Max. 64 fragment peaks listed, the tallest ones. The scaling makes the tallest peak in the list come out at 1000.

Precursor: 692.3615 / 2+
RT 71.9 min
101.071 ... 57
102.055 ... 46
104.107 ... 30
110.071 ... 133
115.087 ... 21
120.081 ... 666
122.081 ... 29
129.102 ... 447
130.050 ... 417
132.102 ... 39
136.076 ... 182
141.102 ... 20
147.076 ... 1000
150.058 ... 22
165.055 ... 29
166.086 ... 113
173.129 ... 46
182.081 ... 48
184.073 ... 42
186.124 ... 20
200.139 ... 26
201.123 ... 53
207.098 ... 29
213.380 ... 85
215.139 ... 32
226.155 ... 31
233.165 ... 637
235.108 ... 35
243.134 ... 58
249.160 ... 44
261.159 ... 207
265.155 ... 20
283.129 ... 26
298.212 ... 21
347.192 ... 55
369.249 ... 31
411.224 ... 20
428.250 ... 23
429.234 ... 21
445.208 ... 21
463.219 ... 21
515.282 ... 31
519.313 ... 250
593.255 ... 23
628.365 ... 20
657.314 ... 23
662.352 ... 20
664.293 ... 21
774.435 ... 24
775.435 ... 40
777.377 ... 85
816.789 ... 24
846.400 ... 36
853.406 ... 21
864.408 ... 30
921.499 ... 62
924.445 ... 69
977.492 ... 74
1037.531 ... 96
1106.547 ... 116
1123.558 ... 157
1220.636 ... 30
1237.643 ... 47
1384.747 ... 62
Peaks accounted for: 101.07 (Imm-Q), 120.08 (Imm-F), 130.05 (y1-NH3), 147.08 (y1), 173.13 (internal-LS-CO), 201.12 (internal-LS), 233.17 (a2), 243.13 (y2-NH3), 261.16 (b2), 347.19 (y3), 428.25 (internal-KDAL), 445.21 (b4-H2O), 463.22 (b4), 774.44 (y7), 853.41 (b7), 921.50 (y8), 924.45 (b8), 1037.53 (b9), 1106.55 (b10-H2O), 1123.56 (y10), 1237.64 (b11)
Interpretation: FLSDFKDALSLQ
Confidence in the match: 99%
Lower-ranked matches: none found
Theoretical neutral mass: 1382.7082 Da | Precursor mass error: +0.2 ppm | Bond coverage: 7 of 11 | Taxon: Homo sapiens | Neutral mass: 1382.708 Da

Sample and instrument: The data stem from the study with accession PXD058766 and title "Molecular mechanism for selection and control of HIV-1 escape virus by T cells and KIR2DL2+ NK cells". The study's record names Homo sapiens and Human immunodeficiency virus 1. Conditions of this sample: strain: CD4.221-C*12:02; material: B lymphoblastoid cells; treatment: HIV-1 NL4-3 PolV472A infection; genotype: virus Pol V472A mutant; time: 3 days post infection; extract: HLA class I peptides (W6/32 immunoprecipitation); fraction: even fraction pool. These are peptides measured without any protease digest. Mass spectrometer: Q Exactive HF.